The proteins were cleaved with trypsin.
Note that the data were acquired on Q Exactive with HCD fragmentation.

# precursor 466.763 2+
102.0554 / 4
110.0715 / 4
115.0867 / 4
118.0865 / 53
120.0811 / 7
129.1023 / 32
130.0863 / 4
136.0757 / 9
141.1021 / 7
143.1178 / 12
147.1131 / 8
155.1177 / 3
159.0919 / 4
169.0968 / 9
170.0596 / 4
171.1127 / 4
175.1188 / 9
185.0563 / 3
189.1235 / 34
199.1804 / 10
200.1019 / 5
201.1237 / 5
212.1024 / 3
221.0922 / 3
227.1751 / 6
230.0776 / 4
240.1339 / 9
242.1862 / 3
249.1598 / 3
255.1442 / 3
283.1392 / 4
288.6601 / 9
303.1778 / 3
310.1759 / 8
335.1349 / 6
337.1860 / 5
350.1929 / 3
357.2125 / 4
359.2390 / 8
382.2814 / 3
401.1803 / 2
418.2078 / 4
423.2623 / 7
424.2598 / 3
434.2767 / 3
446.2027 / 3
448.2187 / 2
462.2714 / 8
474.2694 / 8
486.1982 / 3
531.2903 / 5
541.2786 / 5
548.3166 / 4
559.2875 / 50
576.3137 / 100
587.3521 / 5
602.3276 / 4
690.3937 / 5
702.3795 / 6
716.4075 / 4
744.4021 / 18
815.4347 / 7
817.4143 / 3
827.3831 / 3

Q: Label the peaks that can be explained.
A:
y1 +V	118.09
y2 +A	189.12
y4 +PA	357.21
b2 +KI	242.19
b4 +GY	462.27
b5 +N	576.31
b5^2+	288.66
b6^2+ +P	337.19
b7 +A	744.40
b8 +A	815.43
y2-H2O	171.11
b5-NH3	559.29
a4	434.28
a5	548.32
a7	716.41
int PA-CO	141.10
int PA	169.10
int NP	212.10
int GY	221.09
int PAA	240.13
int NPA	283.14
int GYN	335.13
int YNPA	446.20
int IGYN	448.22
immonium Y	136.08

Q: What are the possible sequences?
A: KIGYNPAAV, almost certain, 99%

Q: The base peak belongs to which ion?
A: What appears at m/z 576.3137 is b5, namely the first 5 residues (KIGYN), charge 1+.

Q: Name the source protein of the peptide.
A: Elongation factor 1-alpha 1 (eEF1alpha1, P08736), residues 180 to 188.